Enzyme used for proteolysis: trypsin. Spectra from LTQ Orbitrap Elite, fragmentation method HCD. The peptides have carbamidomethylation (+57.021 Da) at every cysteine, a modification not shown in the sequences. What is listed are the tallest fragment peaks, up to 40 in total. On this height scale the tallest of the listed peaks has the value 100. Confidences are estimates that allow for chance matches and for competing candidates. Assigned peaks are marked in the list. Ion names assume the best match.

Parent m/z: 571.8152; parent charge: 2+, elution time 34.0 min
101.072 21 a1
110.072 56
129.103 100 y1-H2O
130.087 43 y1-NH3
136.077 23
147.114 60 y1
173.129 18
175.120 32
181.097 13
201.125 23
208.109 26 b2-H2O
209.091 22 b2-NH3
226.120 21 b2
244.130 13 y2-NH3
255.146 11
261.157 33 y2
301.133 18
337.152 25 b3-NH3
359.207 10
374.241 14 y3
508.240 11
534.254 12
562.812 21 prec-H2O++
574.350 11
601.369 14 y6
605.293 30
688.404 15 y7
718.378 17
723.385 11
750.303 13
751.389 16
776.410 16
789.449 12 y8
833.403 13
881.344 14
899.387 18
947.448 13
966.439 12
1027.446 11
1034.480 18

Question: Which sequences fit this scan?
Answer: QPQTSGGILNK
Estimated confidence: 0.99

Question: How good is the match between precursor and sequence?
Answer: The error is +5.9 ppm relative to the theoretical m/z of 571.8118.

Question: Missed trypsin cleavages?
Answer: There are none.

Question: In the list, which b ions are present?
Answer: b2.

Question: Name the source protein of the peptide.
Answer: Mitochondrial inner membrane i-AAA protease complex subunit MGR1 (MGR1, Q5AHC2), residues 231 to 241.